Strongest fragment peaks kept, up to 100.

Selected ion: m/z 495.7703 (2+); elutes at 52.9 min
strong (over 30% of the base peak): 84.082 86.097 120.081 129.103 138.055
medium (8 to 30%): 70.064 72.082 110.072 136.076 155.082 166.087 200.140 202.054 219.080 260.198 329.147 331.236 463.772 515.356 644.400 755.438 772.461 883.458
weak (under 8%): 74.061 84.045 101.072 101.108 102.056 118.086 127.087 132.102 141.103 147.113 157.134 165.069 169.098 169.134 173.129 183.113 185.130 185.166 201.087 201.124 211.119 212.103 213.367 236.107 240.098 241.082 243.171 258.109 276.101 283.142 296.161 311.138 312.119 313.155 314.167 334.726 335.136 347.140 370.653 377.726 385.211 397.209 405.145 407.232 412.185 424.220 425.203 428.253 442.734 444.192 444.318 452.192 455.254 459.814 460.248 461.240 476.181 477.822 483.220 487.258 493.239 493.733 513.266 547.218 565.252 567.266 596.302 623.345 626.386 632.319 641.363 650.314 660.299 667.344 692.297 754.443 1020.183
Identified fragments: [(132.102, "y1 +L"), (260.198, "y2 +K"), (331.236, "y3 +A"), (444.318, "y4 +L"), (515.356, "y5 +A"), (644.400, "y6 +E"), (772.461, "y7 +Q"), (460.248, "y8++ +M[+15.9949]"), (219.080, "b2 +AM[+15.9949]"), (347.140, "b3 +Q"), (476.181, "b4 +E"), (547.218, "b5 +A"), (660.299, "b6 +L"), (243.171, "y2-NH3"), (626.386, "y6-H2O"), (754.443, "y7-H2O"), (755.438, "y7-NH3"), (377.726, "y7-H2O++"), (428.253, "y8-CH4SO++"), (155.082, "b2-CH4SO"), (283.142, "b3-CH4SO"), (412.185, "b4-CH4SO"), (483.220, "b5-CH4SO"), (596.302, "b6-CH4SO"), (667.344, "b7-CH4SO"), (463.772, "precursor-CH4SO++"), (487.258, "precursor-NH3++"), (311.138, "int(QEA-H2O)"), (329.147, "int(QEA)"), (385.211, "int(EALA)"), (405.145, "int(M[+15.9949]QE)"), (84.045, "Imm-E-H2O"), (84.082, "Imm-K-NH3"), (86.097, "Imm-L/I"), (101.072, "Imm-Q"), (101.108, "Imm-K"), (102.056, "Imm-E")]
Possible sequences: {"AM[+15.9949]QEALAKL": "99%"}
Modifications: oxidation on M2 | Cleavages seen: 8 of 8 | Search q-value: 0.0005 | Protein match: Eukaryotic translation initiation factor 5B (EIF5B, O60841) | Neutral mass: 989.526 Da

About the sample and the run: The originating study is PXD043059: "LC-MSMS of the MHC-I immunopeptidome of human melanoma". Taxon: Homo sapiens. The peptides under study were measured in the absence of a protease digestion step. MS/MS acquired on orbitrap.